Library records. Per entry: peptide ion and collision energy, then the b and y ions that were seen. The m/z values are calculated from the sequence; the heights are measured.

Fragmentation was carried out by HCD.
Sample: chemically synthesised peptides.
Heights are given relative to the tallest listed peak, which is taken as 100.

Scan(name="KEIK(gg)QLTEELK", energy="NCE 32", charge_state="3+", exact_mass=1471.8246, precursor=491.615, mz_values=np.array([147.1128,258.1448,260.1969,307.1870,310.1685,366.7105,371.2289,389.2395,427.7584,478.2822,518.2820,542.8035,551.8088,608.3508,613.3668,619.3297,732.4138,741.4254,854.5094,860.4724,1084.5997,1213.6423]), intensity_values=np.array([18,7,32,10,4,1,44,13,2,2,26,3,4,1,14,100,43,18,2,11,1,1]), annotation=["y1","b2","y2","b4 2+","y5 2+","y6 2+","b3","y3","b6 2+","b7 2+","y4","b8 2+","y8 2+","y9 2+","b4","y5","y6","b5","b6","y7","b8","b9"])

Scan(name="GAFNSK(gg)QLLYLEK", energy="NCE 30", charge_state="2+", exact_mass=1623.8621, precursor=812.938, mz_values=np.array([129.0659,147.1128,276.1554,389.2395,390.1772,477.2092,537.2905,552.3028,574.8373,618.3533,665.3868,675.3748,719.3471,748.9090,778.4709,784.4276,906.5295,960.4897,1073.5739,1148.6674,1235.6995,1349.7423,1478.7638,1496.8108]), intensity_values=np.array([5,39,52,72,9,8,1,100,9,24,52,22,11,26,42,11,54,14,17,27,42,25,2,2]), annotation=["b2","y1","y2","y3","b4","b5","b9 2+","y4","y8 2+","y9 2+","y5","y10 2+","b6","y11 2+","y6","y12 2+","y7","b8","b9","y8","y9","y10","b12","y11"])

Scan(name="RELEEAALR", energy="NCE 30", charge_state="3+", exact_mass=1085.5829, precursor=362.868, mz_values=np.array([175.1190,180.1237,215.6423,286.1510,288.2030,359.2401,399.2350,430.2773,465.7482,528.2776,559.3198,657.3203,688.3624]), intensity_values=np.array([90,2,2,72,49,100,97,90,13,87,48,60,2]), annotation=["y1","y3 2+","y4 2+","b2","y2","y3","b3","y4","y8 2+","b4","y5","b5","y6"])

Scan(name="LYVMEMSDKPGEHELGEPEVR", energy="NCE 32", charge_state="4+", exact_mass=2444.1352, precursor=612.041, mz_values=np.array([175.1190,250.6450,274.1874,277.1547,376.2231,450.2213,500.2827,507.2636,533.2698,560.2725,603.9527,626.3018,646.9669,674.8282,686.3468,690.6471,723.6699,724.6590,738.8757,778.0243,796.3892,799.4308,839.9052,905.4254,928.4734,969.9467,1035.4669,1065.5323,1251.5748,1348.6492]), intensity_values=np.array([26,8,63,100,10,3,74,3,23,4,18,4,23,80,72,84,75,24,60,19,28,57,85,79,34,91,52,12,4,31]), annotation=["y1","y4 2+","y2","b2","b3","y12 3+","y4","b4","y9 2+","y15 3+","y16 3+","y11 2+","y17 3+","y12 2+","y6","y18 3+","y19 3+","b19 3+","y13 2+","y20 3+","y14 2+","y7","y15 2+","y16 2+","y8","y17 2+","y18 2+","y9","b11","y12"])

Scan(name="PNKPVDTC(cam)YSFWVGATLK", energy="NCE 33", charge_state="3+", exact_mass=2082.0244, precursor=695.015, mz_values=np.array([147.1128,212.1030,260.1969,326.1767,340.1979,361.2445,387.7291,432.2816,456.7158,489.3031,536.3191,538.2475,581.7635,588.3715,651.3461,748.3373,752.3937,774.4509,912.4244,921.5193,936.4717,1008.5513,1075.4877,1162.5198,1171.6146,1309.5881]), intensity_values=np.array([28,33,29,3,29,27,2,15,11,100,12,5,6,91,17,2,15,98,20,56,2,67,5,9,23,13]), annotation=["y1","b2","y2","b6 2+","b3","y3","y7 2+","y4","b8 2+","y5","b5","b9 2+","b10 2+","y6","b6","b12 2+","b7","y7","b8","y8","y16 2+","y9","b9","b10","y10","b11"])

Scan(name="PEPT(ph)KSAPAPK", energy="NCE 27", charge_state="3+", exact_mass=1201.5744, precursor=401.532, mz_values=np.array([147.1128,206.6314,227.1026,242.1499,244.1656,315.2027,412.2554,483.2926,488.7468,570.3246,698.4196]), intensity_values=np.array([15,30,73,5,65,9,100,24,10,53,7]), annotation=["y1","y4 2+","b2","y5 2+","y2","y3","y4","y5","y9 2+","y6","y7"])

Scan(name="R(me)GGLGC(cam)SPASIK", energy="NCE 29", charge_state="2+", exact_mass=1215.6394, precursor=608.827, mz_values=np.array([147.1128,260.1969,347.2289,351.6712,398.2510,400.1976,435.7162,479.2322,515.3188,615.3032,702.3351,870.4250,957.4571,1046.5299,1070.5411]), intensity_values=np.array([66,35,30,6,4,18,27,27,24,15,87,41,100,5,83]), annotation=["y1","y2","y3","b7 2+","b4","b8 2+","b9 2+","b10 2+","y5","b6","b7","b9","b10","y11","b11"])

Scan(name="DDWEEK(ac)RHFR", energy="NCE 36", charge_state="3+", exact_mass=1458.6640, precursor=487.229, mz_values=np.array([175.1190,231.0612,308.1773,322.1874,393.2301,457.7514,459.2463,522.2727,615.3123,672.8258]), intensity_values=np.array([25,9,4,12,41,41,21,100,80,11]), annotation=["y1","b2","y4 2+","y2","y5 2+","y6 2+","y3","y7 2+","y8 2+","y9 2+"])

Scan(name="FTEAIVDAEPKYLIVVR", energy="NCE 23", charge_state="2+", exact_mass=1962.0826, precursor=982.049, mz_values=np.array([175.1190,373.2558,449.2031,562.2871,661.3555,701.4086,757.9507,762.4872,776.3825,793.4692,847.4196,857.9905,976.4622,987.6349,1116.6776,1187.7147,1302.7416,1401.8101]), intensity_values=np.array([17,16,49,34,25,20,17,6,31,8,24,16,26,100,28,37,52,45]), annotation=["y1","y3","b4","b5","b6","y12 2+","y13 2+","y6","b7","y14 2+","b8","y15 2+","b9","y8","y9","y10","y11","y12"])

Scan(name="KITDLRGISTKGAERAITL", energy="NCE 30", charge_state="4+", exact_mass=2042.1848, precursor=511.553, mz_values=np.array([132.1019,233.1496,242.1863,458.2609,479.7876,491.6230,492.7955,529.3176,530.3115,543.3193,566.6601,567.6600,573.3719,601.3425,604.3548,607.3668,638.0374,639.0372,658.8802,702.4145,773.4516,830.4730,901.5101]), intensity_values=np.array([14,11,3,26,2,2,1,100,6,5,2,1,1,29,8,3,12,31,1,2,3,12,1]), annotation=["y1","y2","b2","b4","y9 2+","y14 3+","b9 2+","y15 3+","y10 2+","b10 2+","b16 3+","y16 3+","y5","y17 3+","b17 3+","b11 2+","b18 3+","y18 3+","y13 2+","y6","y7","y8","y17 2+"])

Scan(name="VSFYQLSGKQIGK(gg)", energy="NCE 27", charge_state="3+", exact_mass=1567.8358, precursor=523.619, mz_values=np.array([187.1077,261.1557,318.1772,334.1761,416.2378,431.2613,472.7798,497.2395,536.8091,559.3198,569.7982,618.3408,625.2980,654.8510,687.4148,691.8750,735.3910,738.3821,744.4363,831.4683,944.5524,1072.6110,1138.5891,1235.6743]), intensity_values=np.array([68,49,81,7,8,19,15,3,26,5,5,54,5,5,9,74,100,10,47,78,56,12,5,4]), annotation=["b2","y1","y2","b3","y7 2+","y3","y8 2+","b4","y9 2+","y4","b10 2+","y10 2+","b5","b12 2+","y5","y11 2+","y12 2+","b6","y6","y7","y8","y9","b10","y10"])

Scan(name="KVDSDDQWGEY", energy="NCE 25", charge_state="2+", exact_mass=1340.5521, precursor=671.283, mz_values=np.array([182.0812,228.1707,311.1237,343.1976,368.1452,394.6747,487.7143,516.2251,545.2566,554.2245,580.7463,660.2835,682.2831,788.3421,974.4214,1031.4429,1160.4855]), intensity_values=np.array([100,4,12,7,16,1,7,16,7,18,14,9,2,47,57,36,59]), annotation=["y1","b2","y2","b3","y3","b7 2+","b8 2+","b9 2+","b5","y4","b10 2+","b6","y5","b7","b8","b9","b10"])

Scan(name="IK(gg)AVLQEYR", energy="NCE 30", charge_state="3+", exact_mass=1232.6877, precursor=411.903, mz_values=np.array([175.1190,338.1823,354.6874,356.2292,427.2664,467.2249,526.3348,595.2834,639.4188,708.3675,767.4774,807.4359,878.4730]), intensity_values=np.array([70,86,3,12,25,96,95,100,24,19,2,4,4]), annotation=["y1","y2","y5 2+","b2","b3","y3","b4","y4","b5","y5","b6","y6","y7"])